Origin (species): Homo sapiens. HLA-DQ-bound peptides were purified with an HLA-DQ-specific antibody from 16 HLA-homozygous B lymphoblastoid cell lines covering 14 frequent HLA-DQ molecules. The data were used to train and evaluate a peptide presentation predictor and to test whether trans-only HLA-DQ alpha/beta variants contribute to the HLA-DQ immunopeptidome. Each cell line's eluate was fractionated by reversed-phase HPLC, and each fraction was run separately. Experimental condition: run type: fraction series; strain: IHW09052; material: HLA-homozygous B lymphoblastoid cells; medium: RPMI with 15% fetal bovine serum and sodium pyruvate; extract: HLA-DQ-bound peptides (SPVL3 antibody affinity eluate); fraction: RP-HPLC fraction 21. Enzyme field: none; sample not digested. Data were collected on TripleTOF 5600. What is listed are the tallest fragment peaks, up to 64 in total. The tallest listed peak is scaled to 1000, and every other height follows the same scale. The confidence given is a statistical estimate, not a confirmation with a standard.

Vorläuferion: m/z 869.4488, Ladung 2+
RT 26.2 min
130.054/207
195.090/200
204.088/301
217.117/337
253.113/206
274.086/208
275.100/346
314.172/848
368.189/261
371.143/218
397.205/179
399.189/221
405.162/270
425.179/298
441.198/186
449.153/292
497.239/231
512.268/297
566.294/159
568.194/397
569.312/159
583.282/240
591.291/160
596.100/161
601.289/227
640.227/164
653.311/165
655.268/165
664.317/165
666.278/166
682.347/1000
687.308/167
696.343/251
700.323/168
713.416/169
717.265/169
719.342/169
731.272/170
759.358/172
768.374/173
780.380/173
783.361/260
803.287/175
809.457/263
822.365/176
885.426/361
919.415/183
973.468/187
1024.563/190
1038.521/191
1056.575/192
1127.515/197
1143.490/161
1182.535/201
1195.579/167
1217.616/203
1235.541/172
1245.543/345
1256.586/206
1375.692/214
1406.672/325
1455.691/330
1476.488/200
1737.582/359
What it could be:
  ALEEALSIQTPPSSPPT, 60%
Peaks accounted for:
y7 682.347
b3 314.172
y2 217.117
b7-H2O 696.343
b10 1056.575
y7-H2O 664.317